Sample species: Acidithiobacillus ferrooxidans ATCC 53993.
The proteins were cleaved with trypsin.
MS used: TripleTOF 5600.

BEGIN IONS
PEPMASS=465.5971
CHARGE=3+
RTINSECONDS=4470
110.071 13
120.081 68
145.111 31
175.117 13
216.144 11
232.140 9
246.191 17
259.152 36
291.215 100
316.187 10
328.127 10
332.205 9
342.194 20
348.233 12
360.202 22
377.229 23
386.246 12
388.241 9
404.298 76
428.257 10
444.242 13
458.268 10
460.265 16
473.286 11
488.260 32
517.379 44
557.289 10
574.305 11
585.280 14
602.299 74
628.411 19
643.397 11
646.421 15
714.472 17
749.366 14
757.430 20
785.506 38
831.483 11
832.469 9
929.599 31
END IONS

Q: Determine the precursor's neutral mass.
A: (m/z − 1.00728) × 3 = 1393.769 Da.

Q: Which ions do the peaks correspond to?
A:
- 291.215: y1 +K(itraq4)
- 404.298: y2 +L
- 517.379: y3 +L
- 646.421: y4 +E
- 259.152: b1 +(itraq4)-N
- 360.202: b2 +T
- 488.260: b3 +Q
- 602.299: b4 +N
- 749.366: b5 +F
- 628.411: y4-H2O
- 388.241: y5-H2O 2+
- 342.194: b2-H2O
- 585.280: b4-NH3
- 332.205: a2
- 460.265: a3
- 574.305: a4
- 120.081: imm F
- 145.111: tag ion

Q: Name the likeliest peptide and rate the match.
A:
1) (itraq4)-NTQNFELLK(itraq4), 99%

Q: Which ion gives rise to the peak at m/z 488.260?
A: Peak at m/z 488.260, assigned b3: the first 3 residues (NTQ), charge 1+.

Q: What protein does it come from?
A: 3-deoxy-7-phosphoheptulonate synthase (DN052_09695, A0A2W1KEC1), residues 204 to 212; it is shared, with other genes numbering 1.

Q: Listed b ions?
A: b1, b2, b3, b4 and b5.